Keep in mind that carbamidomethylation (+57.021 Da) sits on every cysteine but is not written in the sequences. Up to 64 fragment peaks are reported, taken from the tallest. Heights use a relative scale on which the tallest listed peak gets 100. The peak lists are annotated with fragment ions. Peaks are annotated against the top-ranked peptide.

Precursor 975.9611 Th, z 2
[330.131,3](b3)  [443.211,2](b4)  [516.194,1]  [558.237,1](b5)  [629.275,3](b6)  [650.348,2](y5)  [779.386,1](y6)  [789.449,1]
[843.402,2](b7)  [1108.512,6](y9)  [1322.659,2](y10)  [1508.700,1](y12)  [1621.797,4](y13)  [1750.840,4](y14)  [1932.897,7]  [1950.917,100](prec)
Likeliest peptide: AEEIDAK[hydroxyisobutyryl]AEEEFNIEK (probable)
PTMs: hydroxyisobutyrylation on K7
Chemical formula: C84H131N19O34
Monoisotopic mass: 1949.9106 Da
Matched intensity: 93%
Order not shown by the fragments: A1-E2, A8-E10, F12-K16

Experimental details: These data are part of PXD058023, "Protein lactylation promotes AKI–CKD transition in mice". The sample is from Mus musculus. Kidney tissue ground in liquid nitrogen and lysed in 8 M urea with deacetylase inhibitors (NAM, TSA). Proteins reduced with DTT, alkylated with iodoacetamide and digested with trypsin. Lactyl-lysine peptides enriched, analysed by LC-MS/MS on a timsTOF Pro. Recorded for this sample: material: kidney. Proteins were proteolysed with trypsin. Instrument of acquisition: timsTOF Pro. Where isotope peaks gave a fragment's charge, it was converted to its singly charged m/z.